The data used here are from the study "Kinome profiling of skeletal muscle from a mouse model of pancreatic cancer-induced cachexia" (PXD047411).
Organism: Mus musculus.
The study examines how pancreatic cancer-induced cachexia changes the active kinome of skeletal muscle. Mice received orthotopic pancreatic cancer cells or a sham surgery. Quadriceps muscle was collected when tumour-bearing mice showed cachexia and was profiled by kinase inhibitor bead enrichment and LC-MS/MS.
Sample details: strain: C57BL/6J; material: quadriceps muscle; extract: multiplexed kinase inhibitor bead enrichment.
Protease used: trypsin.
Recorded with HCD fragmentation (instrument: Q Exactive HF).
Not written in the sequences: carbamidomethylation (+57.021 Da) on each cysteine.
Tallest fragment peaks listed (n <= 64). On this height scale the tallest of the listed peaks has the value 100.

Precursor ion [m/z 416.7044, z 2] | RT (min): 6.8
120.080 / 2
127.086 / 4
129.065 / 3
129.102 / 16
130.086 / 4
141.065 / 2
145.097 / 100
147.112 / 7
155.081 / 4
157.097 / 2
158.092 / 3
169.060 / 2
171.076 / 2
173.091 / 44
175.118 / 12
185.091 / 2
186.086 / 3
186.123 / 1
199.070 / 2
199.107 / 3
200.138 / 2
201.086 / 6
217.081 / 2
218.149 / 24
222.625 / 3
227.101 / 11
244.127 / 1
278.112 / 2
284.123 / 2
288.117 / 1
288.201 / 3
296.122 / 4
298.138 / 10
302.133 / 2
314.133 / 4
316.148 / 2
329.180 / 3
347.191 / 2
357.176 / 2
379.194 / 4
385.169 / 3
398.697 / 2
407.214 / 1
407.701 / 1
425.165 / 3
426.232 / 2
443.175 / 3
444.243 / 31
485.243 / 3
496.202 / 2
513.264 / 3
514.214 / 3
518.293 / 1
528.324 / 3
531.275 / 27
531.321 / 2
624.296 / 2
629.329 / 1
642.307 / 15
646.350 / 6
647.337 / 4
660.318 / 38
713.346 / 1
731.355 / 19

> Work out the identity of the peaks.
[(129.102, "y1-H2O"), (130.086, "y1-NH3"), (145.097, "a2"), (147.112, "y1"), (155.081, "b2-H2O"), (157.097, "internal-SP-CO"), (173.091, "b2"), (185.091, "internal-SP"), (199.070, "internal-ES-H2O"), (199.107, "internal-PE-CO"), (200.138, "y2-H2O"), (201.086, "internal-AE"), (217.081, "internal-ES"), (218.149, "y2"), (222.625, "y4²⁺"), (227.101, "internal-PE"), (284.123, "b3-H2O"), (288.117, "internal-AES"), (296.122, "internal-ESP-H2O"), (298.138, "internal-PEA"), (302.133, "b3"), (314.133, "internal-ESP"), (329.180, "y3-H2O"), (347.191, "y3"), (357.176, "y7-H2O²⁺"), (385.169, "internal-AESP"), (407.701, "precursor-H2O²⁺"), (426.232, "y4-H2O"), (443.175, "internal-ESPE"), (444.243, "y4"), (513.264, "y5-H2O"), (531.275, "y5"), (642.307, "y6-H2O"), (660.318, "y6"), (713.346, "y7-H2O"), (731.355, "y7")]

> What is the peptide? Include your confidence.
#1 TAESPEAK - 99%

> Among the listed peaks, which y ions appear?
y1, y2, y3, y4, y5, y6 and y7.

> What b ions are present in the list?
b2 and b3.